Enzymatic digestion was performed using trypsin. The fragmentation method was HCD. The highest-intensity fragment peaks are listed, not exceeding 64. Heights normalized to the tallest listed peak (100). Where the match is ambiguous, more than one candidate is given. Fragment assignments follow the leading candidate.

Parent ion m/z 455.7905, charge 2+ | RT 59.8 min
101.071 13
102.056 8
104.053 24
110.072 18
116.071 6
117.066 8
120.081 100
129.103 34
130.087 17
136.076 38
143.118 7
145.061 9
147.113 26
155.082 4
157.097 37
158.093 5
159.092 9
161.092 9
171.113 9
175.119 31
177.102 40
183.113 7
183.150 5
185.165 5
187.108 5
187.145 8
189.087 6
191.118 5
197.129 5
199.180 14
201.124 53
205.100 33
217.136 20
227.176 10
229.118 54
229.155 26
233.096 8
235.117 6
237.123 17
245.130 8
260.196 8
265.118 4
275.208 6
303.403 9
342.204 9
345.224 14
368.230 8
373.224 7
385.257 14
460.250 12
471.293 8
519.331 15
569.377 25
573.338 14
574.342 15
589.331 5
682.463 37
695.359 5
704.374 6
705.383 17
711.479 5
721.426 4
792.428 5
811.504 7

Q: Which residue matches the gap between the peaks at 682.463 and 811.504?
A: Measured gap 129.041 versus residue mass 129.043: a match to glutamate (E).

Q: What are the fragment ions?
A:
| m/z | ion |
|---|---|
| 175.119 | y1 |
| 385.257 | y3 |
| 569.377 | y5 |
| 682.463 | y6 |
| 811.504 | y7 |
| 229.118 | b2 |
| 342.204 | b3 |
| 158.093 | y1-17 |
| 368.230 | y3-17 |
| 201.124 | a2 |
| 102.056 | imm E |

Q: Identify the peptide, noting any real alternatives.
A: VELLAPIR (prob. 98%)

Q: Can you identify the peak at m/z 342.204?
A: That's b3 at m/z 342.204, in other words the first 3 residues (VEL), charge 1+.

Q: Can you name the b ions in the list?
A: b2 and b3.

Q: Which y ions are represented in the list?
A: y1, y3, y5, y6 and y7.

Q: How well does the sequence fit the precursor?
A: The theoretical value, m/z 455.7897, yields a relative error of +1.9 ppm.